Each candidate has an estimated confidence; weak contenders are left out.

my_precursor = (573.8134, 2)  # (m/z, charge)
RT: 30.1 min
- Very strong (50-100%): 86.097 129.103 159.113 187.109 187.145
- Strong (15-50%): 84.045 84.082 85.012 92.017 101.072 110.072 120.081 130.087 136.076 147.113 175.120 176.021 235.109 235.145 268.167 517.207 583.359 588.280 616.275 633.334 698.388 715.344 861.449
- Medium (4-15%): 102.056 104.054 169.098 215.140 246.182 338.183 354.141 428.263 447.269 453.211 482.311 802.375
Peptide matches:
1) VSVYDTHVVK: confident
Calculated monoisotopic mass: 1145.6081 Da
Mass error: +3.6 ppm
Explained intensity: 55%
Backbone bonds with an ion: 8 of 9
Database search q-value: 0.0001
Measured neutral mass: 1145.612 Da
Residues whose order the peaks leave open: V1-S2
Fragment matches: 147.113 y1; 246.182 y2; 482.311 y4; 583.359 y5; 698.388 y6; 861.449 y7; 187.109 b2; 802.375 b7; 129.103 y1-H2O; 130.087 y1-NH3; 169.098 b2-H2O; 268.167 b3-H2O; 159.113 a2; 338.183 THV internal; 354.141 DTH internal; 453.211 DTHV internal; 517.207 YDTH internal; 84.082 Imm-K-NH3; 110.072 Imm-H; 136.076 Imm-Y

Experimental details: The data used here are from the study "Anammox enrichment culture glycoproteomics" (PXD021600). The study's record names Candidatus Kuenenia stuttgartensis and Candidatus Brocadia sapporoensis. The sample: material: enrichment culture biomass. The sample was digested using trypsin. The fragmentation method was HCD, and the measurements were made on Q Exactive.